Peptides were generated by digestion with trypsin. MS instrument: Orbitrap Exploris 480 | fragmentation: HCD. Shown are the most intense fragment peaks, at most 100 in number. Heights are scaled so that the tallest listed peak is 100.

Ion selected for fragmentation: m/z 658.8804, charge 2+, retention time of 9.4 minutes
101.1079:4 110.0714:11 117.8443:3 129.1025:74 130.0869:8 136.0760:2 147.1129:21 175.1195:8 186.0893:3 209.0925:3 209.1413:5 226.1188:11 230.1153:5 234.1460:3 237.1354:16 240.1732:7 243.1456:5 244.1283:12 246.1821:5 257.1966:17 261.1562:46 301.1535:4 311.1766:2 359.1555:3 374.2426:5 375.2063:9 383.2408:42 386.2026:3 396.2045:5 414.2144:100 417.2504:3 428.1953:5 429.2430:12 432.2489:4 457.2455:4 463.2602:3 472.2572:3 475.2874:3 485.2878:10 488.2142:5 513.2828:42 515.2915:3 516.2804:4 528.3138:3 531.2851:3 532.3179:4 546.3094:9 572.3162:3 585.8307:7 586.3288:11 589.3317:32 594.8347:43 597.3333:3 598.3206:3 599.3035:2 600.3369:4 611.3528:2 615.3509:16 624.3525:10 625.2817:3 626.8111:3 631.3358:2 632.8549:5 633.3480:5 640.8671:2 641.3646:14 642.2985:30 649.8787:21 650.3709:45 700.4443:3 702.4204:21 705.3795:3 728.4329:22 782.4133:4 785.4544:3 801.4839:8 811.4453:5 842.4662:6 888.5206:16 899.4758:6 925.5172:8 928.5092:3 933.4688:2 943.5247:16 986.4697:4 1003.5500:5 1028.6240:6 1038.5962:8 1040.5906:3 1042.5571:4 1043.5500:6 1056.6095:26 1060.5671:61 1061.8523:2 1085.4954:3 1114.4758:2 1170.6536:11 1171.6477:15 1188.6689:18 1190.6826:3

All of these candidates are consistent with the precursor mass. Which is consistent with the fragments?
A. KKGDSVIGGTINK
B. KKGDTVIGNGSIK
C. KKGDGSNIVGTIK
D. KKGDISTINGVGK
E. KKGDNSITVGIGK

A, i.e. KKGDSVIGGTINK.

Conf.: secure, 99%
Annotated peaks:
| m/z | ion |
|---|---|
| 101.1079 | a1 |
| 129.1025 | y1-H2O |
| 130.0869 | y1-NH3 |
| 147.1129 | y1 |
| 240.1732 | b2-NH3 |
| 243.1456 | y2-H2O |
| 244.1283 | y2-NH3 |
| 257.1966 | b2 |
| 261.1562 | y2 |
| 301.1535 | internal KGD |
| 359.1555 | internal GDSV |
| 374.2426 | y3 |
| 386.2026 | internal GTIN |
| 429.2430 | b4 |
| 463.2602 | b10-H2O 2+ |
| 472.2572 | b10 2+ |
| 475.2874 | y4 |
| 515.2915 | y5-NH3 |
| 516.2804 | b5 |
| 532.3179 | y5 |
| 585.8307 | b12 2+ |
| 586.3288 | y12-NH3 2+ |
| 589.3317 | y6 |
| 594.8347 | y12 2+ |
| 597.3333 | b6-H2O |
| 598.3206 | b6-NH3 |
| 615.3509 | b6 |
| 649.8787 | prec-H2O 2+ |
| 650.3709 | prec-NH3 2+ |
| 702.4204 | y7 |
| 728.4329 | b7 |
| 785.4544 | b8 |
| 801.4839 | y8 |
| 842.4662 | b9 |
| 888.5206 | y9 |
| 925.5172 | b10-H2O |
| 943.5247 | b10 |
| 1003.5500 | y10 |
| 1038.5962 | b11-H2O |
| 1042.5571 | y11-H2O |
| 1043.5500 | y11-NH3 |
| 1056.6095 | b11 |
| 1060.5671 | y11 |
| 1170.6536 | b12 |
| 1171.6477 | y12-NH3 |
| 1188.6689 | y12 |